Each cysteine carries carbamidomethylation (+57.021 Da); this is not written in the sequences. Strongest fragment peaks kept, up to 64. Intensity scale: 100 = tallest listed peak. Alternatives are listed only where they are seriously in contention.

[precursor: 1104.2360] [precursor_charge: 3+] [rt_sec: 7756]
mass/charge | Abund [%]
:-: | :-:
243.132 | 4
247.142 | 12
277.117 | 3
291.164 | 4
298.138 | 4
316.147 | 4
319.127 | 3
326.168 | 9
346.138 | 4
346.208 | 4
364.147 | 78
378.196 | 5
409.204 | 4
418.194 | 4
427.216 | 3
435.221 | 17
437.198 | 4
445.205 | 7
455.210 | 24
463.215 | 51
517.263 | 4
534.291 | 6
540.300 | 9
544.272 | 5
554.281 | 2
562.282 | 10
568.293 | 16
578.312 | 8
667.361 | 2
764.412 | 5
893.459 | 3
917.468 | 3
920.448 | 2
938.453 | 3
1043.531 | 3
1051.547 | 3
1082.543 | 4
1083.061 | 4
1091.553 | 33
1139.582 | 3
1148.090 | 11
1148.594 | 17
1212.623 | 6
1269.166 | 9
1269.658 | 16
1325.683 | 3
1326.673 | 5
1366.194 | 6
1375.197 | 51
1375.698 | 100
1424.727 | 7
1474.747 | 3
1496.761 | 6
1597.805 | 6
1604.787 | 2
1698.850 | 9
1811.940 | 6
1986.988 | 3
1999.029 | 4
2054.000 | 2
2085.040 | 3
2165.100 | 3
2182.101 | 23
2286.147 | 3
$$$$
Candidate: SEFVVPDLELPSWLTTGNYRIESVLSSSGK (confidence 0.99)
Modifications: none
Precursor error: +2.8 ppm
Cleavages seen: 19 of 29
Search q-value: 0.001
Measured neutral mass: 3309.686 Da
What each peak is:
ion	m/z
y3 +SGK	291.164
y4 +S	378.196
y6 +LS	578.312
y8 +SV	764.412
y9 +E	893.459
y12 +YRI	1325.683
y14 +GN	1496.761
y15 +T	1597.805
y16 +T	1698.850
y17 +L	1811.940
y19 +SW	2085.040
y20 +P	2182.101
y20 2+	1091.553
y21 2+ +L	1148.090
y22 2+ +E	1212.623
y23 2+ +L	1269.166
y24 2+ +D	1326.673
y25 2+ +P	1375.197
y26 2+ +V	1424.727
b3 +SEF	364.147
b4 +V	463.215
b5 +V	562.282
y20-H2O 2+	1082.543
y21-NH3 2+	1139.582
y25-H2O 2+	1366.194
b3-H2O	346.138
b4-H2O	445.205
b5-H2O	544.272
a4	435.221
a5	534.291
LE internal	243.132
FV internal	247.142
EF internal	277.117
ESV-H2O internal	298.138
ESV internal	316.147
PDL internal	326.168
FVV internal	346.208
ELPS internal	427.216
PDLE internal	455.210
PDLEL internal	568.293
y21 2+ isotope	1148.594
y23 2+ isotope	1269.658
y25 2+ isotope	1375.698

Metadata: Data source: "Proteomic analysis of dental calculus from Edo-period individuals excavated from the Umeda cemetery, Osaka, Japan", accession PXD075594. Palaeoproteomic analysis of dental calculus from premodern commoners buried in an urban cemetery, used to identify dietary proteins and assess the accessibility of food items. Calculus from each individual was extracted separately, and EDTA and pellet fractions were analysed by LC-MS/MS alongside bone collagen stable isotope analysis. Recorded for this sample: organism: Homo sapiens; material: dental calculus (archaeological). Peptides were generated by digestion with trypsin. Fragment spectra were generated by HCD and measured on Q Exactive Plus.